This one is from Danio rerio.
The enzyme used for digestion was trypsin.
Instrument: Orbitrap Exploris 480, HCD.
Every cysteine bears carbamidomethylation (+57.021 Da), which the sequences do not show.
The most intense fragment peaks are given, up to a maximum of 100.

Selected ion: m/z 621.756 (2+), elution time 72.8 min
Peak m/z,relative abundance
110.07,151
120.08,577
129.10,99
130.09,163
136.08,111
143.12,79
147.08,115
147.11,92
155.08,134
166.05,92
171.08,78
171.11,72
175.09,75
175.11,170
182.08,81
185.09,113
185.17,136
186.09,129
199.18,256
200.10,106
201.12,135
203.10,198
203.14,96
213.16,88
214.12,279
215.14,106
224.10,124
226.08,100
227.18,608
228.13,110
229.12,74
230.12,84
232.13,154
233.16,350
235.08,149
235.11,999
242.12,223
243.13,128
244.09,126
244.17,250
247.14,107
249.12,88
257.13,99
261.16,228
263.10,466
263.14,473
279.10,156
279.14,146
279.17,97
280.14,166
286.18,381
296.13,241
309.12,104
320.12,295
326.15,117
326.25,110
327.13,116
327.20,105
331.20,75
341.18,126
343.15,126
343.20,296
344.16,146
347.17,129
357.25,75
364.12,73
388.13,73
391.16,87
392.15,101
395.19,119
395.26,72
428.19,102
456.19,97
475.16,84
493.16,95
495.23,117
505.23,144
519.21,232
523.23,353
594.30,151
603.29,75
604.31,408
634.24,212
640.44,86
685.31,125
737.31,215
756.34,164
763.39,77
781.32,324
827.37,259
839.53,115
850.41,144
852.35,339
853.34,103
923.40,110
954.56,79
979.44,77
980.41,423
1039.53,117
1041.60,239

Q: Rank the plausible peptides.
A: DFGAAFDGDGDR
How sure: 99%
Lower-ranked matches: none in contention

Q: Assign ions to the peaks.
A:
- imm(F), 120.08
- internal GAA, 200.10
- a2+, 235.11
- b2+, 263.10
- b3+, 320.12
- y3+, 347.17
- b4+, 391.16
- y5+, 519.21
- y6+, 634.24
- b8+, 781.32
- y8+, 852.35
- y9+, 923.40
- y10+, 980.41

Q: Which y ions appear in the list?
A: y3, y5, y6, y8, y9 and y10.

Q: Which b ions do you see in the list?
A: b2, b3, b4 and b8.